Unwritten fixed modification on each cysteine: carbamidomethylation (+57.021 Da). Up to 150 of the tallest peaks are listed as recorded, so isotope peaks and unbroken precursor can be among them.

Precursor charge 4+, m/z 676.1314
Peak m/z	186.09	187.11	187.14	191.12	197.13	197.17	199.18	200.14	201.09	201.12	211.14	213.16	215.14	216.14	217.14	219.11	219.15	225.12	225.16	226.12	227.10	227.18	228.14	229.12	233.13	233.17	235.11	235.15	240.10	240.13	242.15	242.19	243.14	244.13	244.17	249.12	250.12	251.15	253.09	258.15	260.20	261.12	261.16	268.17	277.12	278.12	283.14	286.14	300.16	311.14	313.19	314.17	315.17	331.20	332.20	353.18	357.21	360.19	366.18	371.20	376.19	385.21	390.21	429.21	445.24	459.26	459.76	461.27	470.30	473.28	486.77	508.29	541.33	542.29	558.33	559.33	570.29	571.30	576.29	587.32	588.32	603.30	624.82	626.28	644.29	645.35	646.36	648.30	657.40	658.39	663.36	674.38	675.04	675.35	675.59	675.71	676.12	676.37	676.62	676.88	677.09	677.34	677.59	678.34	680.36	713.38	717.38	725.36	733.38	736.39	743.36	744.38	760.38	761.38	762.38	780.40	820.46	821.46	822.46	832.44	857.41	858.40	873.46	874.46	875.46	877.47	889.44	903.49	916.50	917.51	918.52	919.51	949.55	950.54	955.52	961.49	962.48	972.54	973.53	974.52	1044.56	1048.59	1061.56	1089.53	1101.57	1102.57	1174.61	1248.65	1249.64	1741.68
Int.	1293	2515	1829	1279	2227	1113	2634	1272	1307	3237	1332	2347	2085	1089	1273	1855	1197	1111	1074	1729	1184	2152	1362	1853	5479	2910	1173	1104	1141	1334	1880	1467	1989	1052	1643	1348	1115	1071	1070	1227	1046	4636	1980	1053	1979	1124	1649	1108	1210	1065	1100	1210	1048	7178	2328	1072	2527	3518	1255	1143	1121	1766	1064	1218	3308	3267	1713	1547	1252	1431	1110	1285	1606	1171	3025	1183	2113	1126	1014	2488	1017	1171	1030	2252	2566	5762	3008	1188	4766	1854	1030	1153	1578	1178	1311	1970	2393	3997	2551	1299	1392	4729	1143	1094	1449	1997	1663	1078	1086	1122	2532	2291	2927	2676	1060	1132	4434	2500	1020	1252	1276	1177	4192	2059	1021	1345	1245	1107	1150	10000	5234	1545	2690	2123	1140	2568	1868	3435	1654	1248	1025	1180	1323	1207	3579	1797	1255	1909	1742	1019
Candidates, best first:
1) LKDIAGDFKEQLEALIPYVLNPSK: confident
Molecular formula: C125H201N29O37
Monoisotopic mass: 2700.4738 Da
Precursor mass error: +8.4 ppm
Bonds covered: 12 of 23
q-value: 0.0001
Protein's organism: Cavia porcellus
Residues whose order the peaks leave open: L1-K2, G6-D7, F8-E13, A14-I16, P22-K24
Peak assignments: 331.20 (y(3)) | 445.24 (y(4)) | 558.33 (y(5)) | 657.40 (y(6)) | 820.46 (y(7)) | 917.51 (y(8)) | 459.26 (y(8) 2+) | 242.19 (b(2)) | 357.21 (b(3)) | 470.30 (b(4)) | 541.33 (b(5)) | 713.38 (b(7)) | 744.38 (b(13) 2+) | 216.14 (y(2)-H2O) | 313.19 (y(3)-H2O) | 314.17 (y(3)-NH3) | 225.16 (b(2)-NH3) | 676.12 (p 4+) | 242.15 (IAG internal) | 300.16 (DIA internal) | 353.18 (EQL-H2O internal) | 360.19 (PYV internal) | 371.20 (EQL internal) | 473.28 (IPYV internal) | 587.32 (PYVLN internal) | 332.20 (y(3) isotope) | 459.76 (y(8) 2+ isotope) | 588.32 (PYVLN internal isotope) | 676.37 (p 4+ isotope) | 676.62 (p 4+ 2nd isotope) | 676.88 (p 4+ 3rd isotope) | 821.46 (y(7) isotope) | 918.52 (y(8) isotope) | 919.51 (y(8) 2nd isotope)

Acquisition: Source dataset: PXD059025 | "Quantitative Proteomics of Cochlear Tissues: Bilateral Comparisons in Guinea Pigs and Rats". The study's record names Rattus norvegicus and Cavia porcellus. Recorded for this sample: run type: fraction series; material: cochlea (whole tissue); health: healthy; extract: SDS-PAGE in-gel trypsin digest; fraction: gel slice 4. The enzyme used for digestion was trypsin. Measured on Q Exactive (HCD).